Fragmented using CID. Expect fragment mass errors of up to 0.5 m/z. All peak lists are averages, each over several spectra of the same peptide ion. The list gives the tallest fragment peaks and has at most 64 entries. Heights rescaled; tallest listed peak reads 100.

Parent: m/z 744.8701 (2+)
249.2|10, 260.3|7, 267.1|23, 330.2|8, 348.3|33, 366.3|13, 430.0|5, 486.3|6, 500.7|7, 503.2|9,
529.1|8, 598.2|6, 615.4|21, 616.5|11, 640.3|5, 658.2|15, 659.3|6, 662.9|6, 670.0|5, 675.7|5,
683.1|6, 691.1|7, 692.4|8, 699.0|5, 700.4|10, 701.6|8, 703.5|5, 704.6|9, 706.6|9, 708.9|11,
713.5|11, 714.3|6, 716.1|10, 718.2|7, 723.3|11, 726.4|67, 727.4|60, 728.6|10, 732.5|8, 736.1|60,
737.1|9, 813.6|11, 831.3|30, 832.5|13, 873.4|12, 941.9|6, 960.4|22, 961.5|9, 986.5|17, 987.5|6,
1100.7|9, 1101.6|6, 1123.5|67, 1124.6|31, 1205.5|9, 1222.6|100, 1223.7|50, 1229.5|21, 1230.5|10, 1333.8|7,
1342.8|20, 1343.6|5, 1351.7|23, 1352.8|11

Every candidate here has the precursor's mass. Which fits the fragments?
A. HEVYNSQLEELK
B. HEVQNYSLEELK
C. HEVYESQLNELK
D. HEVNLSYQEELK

C (HEVYESQLNELK). In terms of matched b and y ions, the counts are 14 for A, 13 for B, 18 for C and 11 for D.

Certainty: near certain, 99%
Assignments: 249.2 is b2-H2O+, 260.3 is y2+, 267.1 is b2+, 348.3 is b3-H2O+, 366.3 is b3+, 486.3 is y4-NH3+, 503.2 is y4+, 529.1 is b4+, 598.2 is y5-H2O+, 615.4 is b10++, 640.3 is b5-H2O+, 658.2 is b5+, 659.3 is b5+ isotope, 736.1 is parent-H2O++, 831.3 is y7+, 873.4 is b7+, 960.4 is y8+, 961.5 is y8+ isotope, 986.5 is b8+, 987.5 is b8+ isotope, 1100.7 is b9+, 1101.6 is b9+ isotope, 1123.5 is y9+, 1124.6 is y9+ isotope, 1205.5 is y10-NH3+, 1222.6 is y10+, 1223.7 is y10+ isotope, 1229.5 is b10+, 1230.5 is b10+ isotope, 1333.8 is y11-H2O+, 1342.8 is b11+, 1351.7 is y11+, 1352.8 is y11+ isotope